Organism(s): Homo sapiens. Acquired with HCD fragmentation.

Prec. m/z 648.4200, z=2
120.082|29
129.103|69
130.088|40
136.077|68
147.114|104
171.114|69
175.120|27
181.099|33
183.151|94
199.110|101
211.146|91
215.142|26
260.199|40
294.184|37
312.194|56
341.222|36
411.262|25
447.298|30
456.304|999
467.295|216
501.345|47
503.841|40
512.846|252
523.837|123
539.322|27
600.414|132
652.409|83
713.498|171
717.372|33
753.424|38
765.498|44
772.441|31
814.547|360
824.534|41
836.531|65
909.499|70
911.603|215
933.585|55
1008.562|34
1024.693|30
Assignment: [Acetyl]-TKIPTLVQIIK
Match probability: 95%
Modifications: acetylation on the N-terminus
Molecular formula: C61H110N14O16
Error: +2.3 ppm
Bond coverage: 8 of 10
Protein: Probable threonine protease PRSS50 (PRSS50, Q9UI38)
Protein's organism: Homo sapiens
Observed mass: 1294.825 Da
Residues the ladder does not order: T1-K2, Q8-I9
Ion assignments: y1-18 (129.103); y1-17 (130.088); y1 (147.114); internal PT-28 (171.114); internal PT-18 (181.099); internal IP-28 (183.151); internal PT (199.110); internal IP (211.146); internal TL (215.142); y2 (260.199); internal IPT-18 (294.184); internal IPT (312.194); internal LVQ (341.222); internal PTLV (411.262); y8-18^2 (447.298); y8^2 (456.304); y4 (501.345); y9-18^2 (503.841); y9^2 (512.846); internal PTLVQ (539.322); y5 (600.414); internal PTLVQI (652.409); y6 (713.498); y7 (814.547); y8 (911.603); y9 (1024.693)